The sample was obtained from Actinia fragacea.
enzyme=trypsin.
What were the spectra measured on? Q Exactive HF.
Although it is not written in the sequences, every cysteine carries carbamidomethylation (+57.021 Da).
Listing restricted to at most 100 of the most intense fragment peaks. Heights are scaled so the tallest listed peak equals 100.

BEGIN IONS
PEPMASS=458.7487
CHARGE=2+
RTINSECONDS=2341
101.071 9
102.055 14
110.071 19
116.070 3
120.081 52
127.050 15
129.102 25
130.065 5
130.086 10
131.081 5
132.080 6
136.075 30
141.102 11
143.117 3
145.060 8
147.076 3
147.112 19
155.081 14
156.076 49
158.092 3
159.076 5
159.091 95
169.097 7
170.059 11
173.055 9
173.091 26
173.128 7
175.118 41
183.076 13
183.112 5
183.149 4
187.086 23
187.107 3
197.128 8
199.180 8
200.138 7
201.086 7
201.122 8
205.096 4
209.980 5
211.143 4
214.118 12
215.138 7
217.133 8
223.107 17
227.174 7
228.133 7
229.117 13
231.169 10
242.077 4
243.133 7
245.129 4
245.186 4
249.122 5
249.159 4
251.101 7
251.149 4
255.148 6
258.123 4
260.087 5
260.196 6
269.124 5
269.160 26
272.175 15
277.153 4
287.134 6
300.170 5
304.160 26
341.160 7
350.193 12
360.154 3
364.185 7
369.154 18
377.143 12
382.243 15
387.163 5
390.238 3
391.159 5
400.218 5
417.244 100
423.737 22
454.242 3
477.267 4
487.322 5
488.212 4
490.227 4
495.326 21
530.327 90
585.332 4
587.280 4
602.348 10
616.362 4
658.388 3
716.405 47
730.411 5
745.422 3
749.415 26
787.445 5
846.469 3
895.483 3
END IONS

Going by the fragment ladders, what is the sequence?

Precursor: m/z 458.7487; charge: 2+; neutral mass: 915.483 Da.

We read the y series from the C-terminus, starting from water plus a proton (19.018):
y1 175.118: +156.100 = R
y2 304.160: +129.042 = E
y3 417.244: +113.084 = L/I
y4 530.327: +113.083 = L/I
y5 716.405: +186.078 = W
y6 787.445: +71.040 = A
Delta (MH+ - last y): 129.05 = E

For the b series, read from the N-terminus and start from a proton (1.007):
b2 201.086: +200.079 = a gap that may be A + E (this step gives no order)
b3 387.163: +186.077 = W

This spectrum was matched to EAWIIER, which has a computed mass of 915.481 Da. Note that the steps do not separate L from I.

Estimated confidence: almost certain, 99%
Marked peaks:
m/z 417.244: y3
m/z 159.091: imm. W
m/z 530.327: y4
m/z 716.405: y5
m/z 175.118: y1
m/z 173.091: a2
m/z 304.160: y2
m/z 369.154: b3-H2O
m/z 102.055: a1
m/z 183.076: b2-H2O
m/z 350.193: y5-NH3²⁺
m/z 201.086: b2
m/z 287.134: y2-NH3
m/z 400.218: y3-NH3
m/z 787.445: y6
m/z 387.163: b3
m/z 158.092: y1-NH3